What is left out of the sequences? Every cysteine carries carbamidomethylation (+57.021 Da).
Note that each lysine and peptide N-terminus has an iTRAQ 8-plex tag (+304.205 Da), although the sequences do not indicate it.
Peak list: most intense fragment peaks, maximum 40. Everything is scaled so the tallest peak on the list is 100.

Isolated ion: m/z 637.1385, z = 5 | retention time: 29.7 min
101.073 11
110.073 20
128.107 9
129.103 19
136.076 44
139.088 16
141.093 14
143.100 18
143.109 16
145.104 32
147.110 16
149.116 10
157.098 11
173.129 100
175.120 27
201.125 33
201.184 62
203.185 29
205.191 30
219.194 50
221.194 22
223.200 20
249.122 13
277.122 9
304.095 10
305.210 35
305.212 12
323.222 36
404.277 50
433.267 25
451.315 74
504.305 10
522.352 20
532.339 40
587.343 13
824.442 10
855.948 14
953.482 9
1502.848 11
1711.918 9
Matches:
  VQYEEVAEKDDLMGVEDTAK	90%
Molecular formula: C117[13C]21H225N32[15N]3O47S
Calculated monoisotopic mass: 3180.6628 Da
Explained intensity: 28%
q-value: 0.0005
Taxon: Felis catus
Stretches of unproven order: Y3-E4, V6-T18
Ions assigned:
mz,ion
136.076,Y immonium
305.210,intact tag
404.277,b1
451.315,y1
522.352,y2
532.339,b2
824.442,b4
953.482,b5

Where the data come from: Sample from Felis catus. The sample: time: 7 days post-infection. The digestion used trypsin. Recorded on TripleTOF 5600.